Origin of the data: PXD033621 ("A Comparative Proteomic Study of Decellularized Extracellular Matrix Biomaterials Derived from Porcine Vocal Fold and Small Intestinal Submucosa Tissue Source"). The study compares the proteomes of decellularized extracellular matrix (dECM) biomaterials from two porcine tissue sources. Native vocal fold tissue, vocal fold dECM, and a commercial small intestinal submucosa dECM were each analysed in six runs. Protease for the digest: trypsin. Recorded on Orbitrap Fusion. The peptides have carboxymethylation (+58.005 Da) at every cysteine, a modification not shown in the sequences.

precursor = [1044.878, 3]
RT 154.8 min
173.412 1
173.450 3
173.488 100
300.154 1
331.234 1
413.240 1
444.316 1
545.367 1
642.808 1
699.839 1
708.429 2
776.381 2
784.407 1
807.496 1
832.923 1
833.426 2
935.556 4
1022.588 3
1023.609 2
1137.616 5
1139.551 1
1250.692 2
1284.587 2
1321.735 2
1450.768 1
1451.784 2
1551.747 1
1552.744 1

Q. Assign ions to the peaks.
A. {"300.15": "b3+", "331.23": "y3+", "413.24": "b4+", "444.32": "y4+", "545.37": "y5+", "708.43": "y6+", "784.41": "b7+", "807.50": "y7+", "935.56": "y9+", "1022.59": "y10+", "1137.62": "y11+", "1250.69": "y12+", "1284.59": "b11+", "1321.74": "y13+", "1450.77": "y14+", "1451.78": "y14+ isotope", "1551.75": "b14-H2O+", "1552.74": "b14-NH3+"}

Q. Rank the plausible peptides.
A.
1) LADLLEENQEELATIEALDSGAVYTLALK, 0.99